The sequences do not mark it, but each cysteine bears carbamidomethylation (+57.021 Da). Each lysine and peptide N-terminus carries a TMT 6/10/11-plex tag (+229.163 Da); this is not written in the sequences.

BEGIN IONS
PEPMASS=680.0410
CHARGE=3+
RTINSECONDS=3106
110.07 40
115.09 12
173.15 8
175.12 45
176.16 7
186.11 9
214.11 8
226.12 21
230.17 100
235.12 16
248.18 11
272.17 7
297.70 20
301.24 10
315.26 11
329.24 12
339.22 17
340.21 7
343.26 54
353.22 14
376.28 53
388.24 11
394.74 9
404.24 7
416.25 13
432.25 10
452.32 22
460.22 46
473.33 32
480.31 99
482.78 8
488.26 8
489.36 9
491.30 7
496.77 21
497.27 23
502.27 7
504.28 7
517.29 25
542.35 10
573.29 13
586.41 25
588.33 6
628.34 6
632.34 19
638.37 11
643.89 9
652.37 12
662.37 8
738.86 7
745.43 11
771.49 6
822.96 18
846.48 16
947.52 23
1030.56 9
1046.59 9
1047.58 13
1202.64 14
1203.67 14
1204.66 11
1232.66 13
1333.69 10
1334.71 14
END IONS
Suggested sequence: IHPQTGEVTTLQTLDR (prob. 0.99)
Modified residues: only the fixed ones
Share of listed intensity explained: 49%
Cleavages seen: 12 of 15
Peaks accounted for:
y1+: 175.12
y4+: 504.28
y5+: 632.34
y6+: 745.43
y7+: 846.48
y8+: 947.52
y9+: 1046.59
y11+: 1232.66
y12+: 1333.69
b1+: 343.26
b2+: 480.31
b4++: 353.22
b6++: 432.25
b7++: 496.77
b5-H2O++: 394.74
b7-NH3++: 488.26
a1+: 315.26
a2+: 452.32
H immonium: 110.07
whole tag: 230.17
b7++ isotope: 497.27

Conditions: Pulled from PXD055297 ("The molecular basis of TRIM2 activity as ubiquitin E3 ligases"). Species in the dataset: Homo sapiens and Mus musculus. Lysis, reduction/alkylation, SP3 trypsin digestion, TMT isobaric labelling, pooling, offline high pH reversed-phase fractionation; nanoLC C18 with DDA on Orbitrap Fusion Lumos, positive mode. The sample: method: TMT isobaric labelling, high pH reversed-phase fractionation, nanoLC-MS/MS DDA; fraction: fraction 10. Peptides were produced with trypsin as the protease. These are HCD spectra.